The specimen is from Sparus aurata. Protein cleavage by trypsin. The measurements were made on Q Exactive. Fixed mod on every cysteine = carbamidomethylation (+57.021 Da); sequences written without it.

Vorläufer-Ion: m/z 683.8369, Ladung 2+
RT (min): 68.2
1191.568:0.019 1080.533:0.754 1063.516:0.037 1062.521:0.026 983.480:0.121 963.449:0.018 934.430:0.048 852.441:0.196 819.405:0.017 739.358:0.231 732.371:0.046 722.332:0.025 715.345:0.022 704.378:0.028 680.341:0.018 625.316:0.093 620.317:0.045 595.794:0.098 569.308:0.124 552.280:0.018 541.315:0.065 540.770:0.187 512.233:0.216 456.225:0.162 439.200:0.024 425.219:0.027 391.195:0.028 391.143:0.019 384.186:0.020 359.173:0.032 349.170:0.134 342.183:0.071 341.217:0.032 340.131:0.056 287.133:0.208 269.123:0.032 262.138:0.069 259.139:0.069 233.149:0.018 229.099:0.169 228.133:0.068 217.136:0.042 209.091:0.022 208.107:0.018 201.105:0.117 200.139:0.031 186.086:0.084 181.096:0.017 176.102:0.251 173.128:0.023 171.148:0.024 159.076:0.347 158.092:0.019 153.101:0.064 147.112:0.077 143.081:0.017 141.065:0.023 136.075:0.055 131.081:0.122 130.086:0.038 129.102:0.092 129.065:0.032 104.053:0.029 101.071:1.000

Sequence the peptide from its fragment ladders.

Since the precursor at m/z 683.8369 has charge 2+, its neutral mass is 1365.659 Da.

Reading the y ions from the C-terminus, with water plus a proton (19.018) as the start:
y1 147.112: +128.094 = K
y2 262.138: +115.026 = D
y3 349.170: +87.032 = S
y4 512.233: +163.063 = Y
y5 625.316: +113.083 = L/I
y6 739.358: +114.042 = N
y7 852.441: +113.083 = L/I
y8 983.480: +131.039 = M
y9 1080.533: +97.053 = P
Intact peptide (MH+) less the final y ion: 286.13 = an unassigned stretch

b series read N-terminus first; origin at a proton (1.007):
b2 159.076: +158.069 = perhaps A + S, or G + T (order unknown)
b3 287.133: +128.057 = Q
b4 384.186: +97.053 = P

Partial sequence: (158.069 Da)QPMLNLYSDK. Mass does not tell L from I, so L stands for either.

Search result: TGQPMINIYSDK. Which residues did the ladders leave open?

TG accounts for the 158.069 gap (calc. 158.069).
The peptide's calculated mass is 1365.660 Da.

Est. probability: 0.99
Peak labels: 101.071 imm(Q); 104.053 imm(M); 129.102 y1-H2O; 130.086 y1-NH3; 131.081 a2; 136.075 imm(Y); 141.065 b2-H2O; 147.112 y1; 158.092 int(GQ-CO); 159.076 b2; 186.086 int(GQ); 200.139 int(IN-CO); 201.105 int(PM-CO); 228.133 int(IN); 229.099 int(PM); 259.139 a3; 262.138 y2; 269.123 b3-H2O; 287.133 b3; 341.217 int(INI); 342.183 int(PMI); 349.170 y3; 359.173 int(MIN); 384.186 b4; 391.195 int(NIY); 456.225 int(PMIN); 512.233 y4; 540.770 y9++; 569.308 int(PMINI); 595.794 y10-H2O++; 625.316 y5; 722.332 y6-NH3; 732.371 int(PMINIY); 739.358 y6; 852.441 y7; 983.480 y8; 1062.521 y9-H2O; 1063.516 y9-NH3; 1080.533 y9; 1191.568 y10-NH3